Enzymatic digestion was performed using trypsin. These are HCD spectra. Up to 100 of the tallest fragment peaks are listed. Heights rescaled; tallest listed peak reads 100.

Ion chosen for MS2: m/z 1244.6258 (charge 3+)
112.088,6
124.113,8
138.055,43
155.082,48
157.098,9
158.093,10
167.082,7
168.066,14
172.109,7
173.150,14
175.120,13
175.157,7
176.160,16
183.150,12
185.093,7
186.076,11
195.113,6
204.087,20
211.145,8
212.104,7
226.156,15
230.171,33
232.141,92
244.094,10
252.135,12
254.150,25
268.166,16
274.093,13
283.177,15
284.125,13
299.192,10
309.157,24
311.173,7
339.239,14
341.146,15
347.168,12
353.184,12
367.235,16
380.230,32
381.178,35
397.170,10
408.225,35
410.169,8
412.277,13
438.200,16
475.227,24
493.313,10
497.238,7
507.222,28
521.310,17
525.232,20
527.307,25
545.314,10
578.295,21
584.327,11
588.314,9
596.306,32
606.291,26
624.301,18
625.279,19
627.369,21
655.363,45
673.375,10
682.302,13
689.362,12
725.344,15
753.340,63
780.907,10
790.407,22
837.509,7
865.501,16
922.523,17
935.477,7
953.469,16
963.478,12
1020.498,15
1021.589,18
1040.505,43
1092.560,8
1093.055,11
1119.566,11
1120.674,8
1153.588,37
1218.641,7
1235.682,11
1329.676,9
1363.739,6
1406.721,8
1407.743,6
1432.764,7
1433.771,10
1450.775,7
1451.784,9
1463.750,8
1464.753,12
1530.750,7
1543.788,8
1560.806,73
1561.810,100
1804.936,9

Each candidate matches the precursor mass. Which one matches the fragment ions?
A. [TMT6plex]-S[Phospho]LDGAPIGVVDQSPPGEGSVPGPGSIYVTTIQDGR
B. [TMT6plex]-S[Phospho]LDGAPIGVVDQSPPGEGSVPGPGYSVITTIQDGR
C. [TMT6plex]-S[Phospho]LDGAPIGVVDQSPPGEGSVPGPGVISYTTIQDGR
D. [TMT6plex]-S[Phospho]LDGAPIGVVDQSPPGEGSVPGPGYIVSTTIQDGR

[TMT6plex]-S[Phospho]LDGAPIGVVDQSPPGEGSVPGPGVISYTTIQDGR, choice C. Matched b and y ions stand at 20 for A, 20 for B, 23 for C and 20 for D.

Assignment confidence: 0.99
Fragment annotation: {"175.120": "y1+", "232.141": "y2+", "347.168": "y3+", "475.227": "y4+", "588.314": "y5+", "689.362": "y6+", "790.407": "y7+", "953.469": "y8+", "1040.505": "y9+", "1153.588": "y10+", "1406.721": "y13+", "1463.750": "y14+", "1560.806": "y15+", "780.907": "y15++", "1092.560": "y22++", "397.170": "b1+", "625.279": "b3+", "682.302": "b4+", "753.340": "b5+", "963.478": "b7+", "1020.498": "b8+", "1119.566": "b9+", "1218.641": "b10+", "158.093": "y1-NH3+", "1543.788": "y15-NH3+", "412.277": "b2-H3PO4+", "527.307": "b3-H3PO4+", "584.327": "b4-H3PO4+", "655.363": "b5-H3PO4+", "865.501": "b7-H3PO4+", "922.523": "b8-H3PO4+", "1021.589": "b9-H3PO4+", "1235.682": "b11-H3PO4+", "1363.739": "b12-H3PO4+", "1450.775": "b13-H3PO4+", "1530.750": "b13-H2O+", "725.344": "a5+", "935.477": "a7+", "155.082": "int PG", "157.098": "int GV", "167.082": "int SP-H2O", "183.150": "int PI-CO", "185.093": "int SP", "195.113": "int PP", "211.145": "int PI", "212.104": "int GPG", "244.094": "int DQ", "252.135": "int PPG", "254.150": "int VPG", "268.166": "int PIG", "284.125": "int PGE", "309.157": "int PGPG", "311.173": "int GPGV", "341.146": "int DGAP", "367.235": "int PIGV", "381.178": "int PPGE", "408.225": "int PGPGV", "438.200": "int PPGEG", "521.310": "int PGPGVI", "525.232": "int PPGEGS", "112.088": "R-NH3 immonium", "230.171": "tag ion", "1093.055": "y22++ 13C", "1451.784": "b13-H3PO4+ 13C", "1464.753": "y14+ 13C", "1561.810": "y15+ 13C"}